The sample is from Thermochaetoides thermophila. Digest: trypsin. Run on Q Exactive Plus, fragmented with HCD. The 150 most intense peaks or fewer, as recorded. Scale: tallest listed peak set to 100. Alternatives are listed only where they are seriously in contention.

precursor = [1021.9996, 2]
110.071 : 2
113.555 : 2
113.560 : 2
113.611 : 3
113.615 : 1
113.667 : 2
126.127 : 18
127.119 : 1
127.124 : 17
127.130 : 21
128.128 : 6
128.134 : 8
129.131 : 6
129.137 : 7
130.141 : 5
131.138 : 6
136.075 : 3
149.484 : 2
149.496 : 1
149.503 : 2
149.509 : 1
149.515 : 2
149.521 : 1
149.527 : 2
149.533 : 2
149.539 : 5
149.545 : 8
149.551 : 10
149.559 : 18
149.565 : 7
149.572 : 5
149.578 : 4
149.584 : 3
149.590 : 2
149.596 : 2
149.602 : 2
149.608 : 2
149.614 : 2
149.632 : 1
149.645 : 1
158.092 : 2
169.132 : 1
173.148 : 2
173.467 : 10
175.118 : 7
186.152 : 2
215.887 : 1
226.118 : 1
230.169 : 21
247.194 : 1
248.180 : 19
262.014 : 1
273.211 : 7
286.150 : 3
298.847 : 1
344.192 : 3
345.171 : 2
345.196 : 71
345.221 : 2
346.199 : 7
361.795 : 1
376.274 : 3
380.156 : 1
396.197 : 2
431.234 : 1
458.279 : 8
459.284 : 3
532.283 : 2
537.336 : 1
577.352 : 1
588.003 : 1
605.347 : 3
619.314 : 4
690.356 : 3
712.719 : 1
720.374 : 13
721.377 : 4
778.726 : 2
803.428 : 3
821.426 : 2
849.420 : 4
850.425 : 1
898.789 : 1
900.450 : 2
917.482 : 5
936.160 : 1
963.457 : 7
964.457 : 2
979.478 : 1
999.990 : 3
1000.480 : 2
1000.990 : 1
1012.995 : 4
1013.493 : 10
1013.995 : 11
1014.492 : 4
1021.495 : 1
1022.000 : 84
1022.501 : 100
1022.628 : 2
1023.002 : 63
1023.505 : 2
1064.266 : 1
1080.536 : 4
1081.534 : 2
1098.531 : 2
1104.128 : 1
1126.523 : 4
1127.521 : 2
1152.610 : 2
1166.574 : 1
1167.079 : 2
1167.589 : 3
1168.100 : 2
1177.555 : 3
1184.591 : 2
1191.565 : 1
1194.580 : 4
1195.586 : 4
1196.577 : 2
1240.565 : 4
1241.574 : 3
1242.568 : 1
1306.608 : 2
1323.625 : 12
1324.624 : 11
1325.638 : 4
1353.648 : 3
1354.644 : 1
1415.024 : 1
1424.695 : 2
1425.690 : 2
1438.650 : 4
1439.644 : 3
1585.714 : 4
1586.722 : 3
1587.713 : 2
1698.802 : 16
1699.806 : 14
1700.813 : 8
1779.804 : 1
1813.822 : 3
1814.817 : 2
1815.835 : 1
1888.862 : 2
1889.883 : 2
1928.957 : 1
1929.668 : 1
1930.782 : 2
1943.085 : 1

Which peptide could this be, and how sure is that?
(+229.16)-N(+0.98)LFDENYNLASTQQR (99%)

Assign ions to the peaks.
1022.501 p++ isotope, 1022.000 p++, 345.196 b1+, 1023.002 p++ 2nd isotope, 127.130 reporter ion, 230.169 intact tag, 126.127 reporter ion, 127.124 reporter ion, 1698.802 y14+, 1699.806 y14+ isotope, 720.374 b4+, 1323.625 y11+, 1013.995 p-NH3++ isotope, 1324.624 y11+ isotope, 1013.493 p-NH3++, 128.134 reporter ion, 458.279 b2+, 1700.813 y14+ 2nd isotope, 346.199 b1+ isotope, 129.137 reporter ion, 963.457 b6+, 175.118 y1+, 129.131 reporter ion, 128.128 reporter ion, 131.138 reporter ion, 130.141 reporter ion, 917.482 y8+, 1194.580 y10+, 1012.995 p-H2O++, 1240.565 b8+, 1325.638 y11+ 2nd isotope, 1585.714 y13+, 1195.586 y10+ isotope, 1014.492 p-NH3++ 2nd isotope, 1126.523 b7+, 721.377 b4+ isotope, 1438.650 y12+, 1080.536 y9+, 849.420 b5+, 619.314 y5+, 1586.722 y13+ isotope, 605.347 b3+, 286.150 y2-NH3+, 1241.574 b8+ isotope, 1177.555 y10-NH3+, 1353.648 b9+, 803.428 y7+, 690.356 y6+, 136.075 imm. Y, 459.284 b2+ isotope, 1439.644 y12+ isotope, 1023.505 p++ 3rd isotope, 1424.695 b10+, 1306.608 y11-NH3+, 532.283 y4+, 1098.531 a7+, 1081.534 y9+ isotope, 1127.521 b7+ isotope, 900.450 y8-NH3+, 1587.713 y13+ 2nd isotope, 964.457 b6+ isotope, 1425.690 b10+ isotope, 158.092 y1-NH3+, 821.426 a5+, 1354.644 b9+ isotope, 431.234 y3+, 577.352 a3+, 850.425 b5+ isotope, 1242.568 b8+ 2nd isotope, 127.119 reporter ion

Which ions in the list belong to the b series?
b1, b2, b3, b4, b5, b6, b7, b8, b9 and b10.

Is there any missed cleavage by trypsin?
None.

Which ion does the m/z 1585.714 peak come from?
At m/z 1585.714 the ion is y13+, which denotes the last 13 residues (FDENYNLASTQQR), charge 1+.

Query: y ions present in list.
y1, y3, y4, y5, y6, y7, y8, y9, y10, y11, y12, y13 and y14.